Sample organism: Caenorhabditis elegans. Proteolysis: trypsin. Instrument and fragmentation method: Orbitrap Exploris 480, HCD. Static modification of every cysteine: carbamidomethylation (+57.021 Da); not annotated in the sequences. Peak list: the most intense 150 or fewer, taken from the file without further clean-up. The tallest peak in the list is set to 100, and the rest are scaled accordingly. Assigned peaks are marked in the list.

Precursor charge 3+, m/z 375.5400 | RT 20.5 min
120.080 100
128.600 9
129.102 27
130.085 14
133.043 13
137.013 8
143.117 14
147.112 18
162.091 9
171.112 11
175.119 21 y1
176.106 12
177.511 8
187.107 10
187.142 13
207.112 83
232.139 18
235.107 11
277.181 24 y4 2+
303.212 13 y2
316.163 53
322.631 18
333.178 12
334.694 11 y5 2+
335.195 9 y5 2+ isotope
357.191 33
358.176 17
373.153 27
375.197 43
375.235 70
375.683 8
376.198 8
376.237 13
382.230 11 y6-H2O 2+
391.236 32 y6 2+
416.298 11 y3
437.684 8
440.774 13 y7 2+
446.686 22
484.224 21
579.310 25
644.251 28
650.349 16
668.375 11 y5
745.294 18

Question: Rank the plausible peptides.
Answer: EDVIDHLKR
Reliability: 99%
Alternatives: -

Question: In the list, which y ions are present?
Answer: y1, y2, y3, y4, y5, y6 and y7.

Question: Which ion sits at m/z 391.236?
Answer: Identity of m/z 391.236: y6 2+ - the last 6 residues (IDHLKR), charge 2+.

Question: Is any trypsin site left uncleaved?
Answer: 1 in total, after K8.

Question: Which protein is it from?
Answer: Cortactin-binding protein-2 N-terminal domain-containing protein (C49H3.6, Q95QQ9), residues 64 to 72.